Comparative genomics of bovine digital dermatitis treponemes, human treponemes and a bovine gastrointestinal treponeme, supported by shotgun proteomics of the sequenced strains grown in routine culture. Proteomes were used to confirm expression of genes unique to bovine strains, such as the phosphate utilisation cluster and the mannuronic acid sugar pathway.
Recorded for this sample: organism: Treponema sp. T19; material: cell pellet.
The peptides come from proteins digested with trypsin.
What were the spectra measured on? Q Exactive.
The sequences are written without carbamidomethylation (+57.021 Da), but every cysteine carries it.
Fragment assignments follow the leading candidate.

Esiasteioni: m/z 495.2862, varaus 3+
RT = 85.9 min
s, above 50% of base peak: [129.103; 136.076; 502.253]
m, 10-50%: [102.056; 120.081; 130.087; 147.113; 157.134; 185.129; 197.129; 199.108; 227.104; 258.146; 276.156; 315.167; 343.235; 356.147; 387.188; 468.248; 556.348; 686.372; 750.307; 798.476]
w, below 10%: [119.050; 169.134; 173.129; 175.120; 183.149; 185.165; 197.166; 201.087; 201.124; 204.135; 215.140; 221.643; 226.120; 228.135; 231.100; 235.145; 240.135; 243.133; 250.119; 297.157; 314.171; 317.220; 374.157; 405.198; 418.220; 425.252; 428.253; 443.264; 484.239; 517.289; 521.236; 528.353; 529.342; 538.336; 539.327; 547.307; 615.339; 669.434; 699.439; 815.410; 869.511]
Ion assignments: 147.113 (y1), 276.156 (y2), 405.198 (y3), 502.253 (y4), 615.339 (y5), 686.372 (y6), 815.410 (y7), 443.264 (b4), 556.348 (b5), 669.434 (b6), 798.476 (b7), 869.511 (b8), 129.103 (y1-H2O), 130.087 (y1-NH3), 258.146 (y2-H2O), 387.188 (y3-H2O), 484.239 (y4-H2O), 425.252 (b4-H2O), 538.336 (b5-H2O), 539.327 (b5-NH3), 528.353 (a5), 157.134 (AL-CO internal), 173.129 (SL-CO internal), 185.129 (AL internal), 199.108 (PE-CO internal), 201.087 (EA internal), 201.124 (SL internal), 215.140 (LE-CO internal), 227.104 (PE internal), 228.135 (LN internal), 243.133 (LE internal), 297.157 (LNS-H2O internal), 314.171 (LEA internal), 315.167 (LNS internal), 356.147 (PEE internal), 428.253 (LNSL internal), 102.056 (immonium E)
Interpretation: KLNSLLEALPEEK 99%
Formula: C66H114N16O22; Explained intensity: 72%; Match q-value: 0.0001; Source protein: Benzoyl-CoA reductase, subunit C (HMPREF9195_01437, A0AA87NRR8); Position in protein: 217-229; Precursor neutral mass: 1482.837 Da; Residues the ladder does not order: K1-S4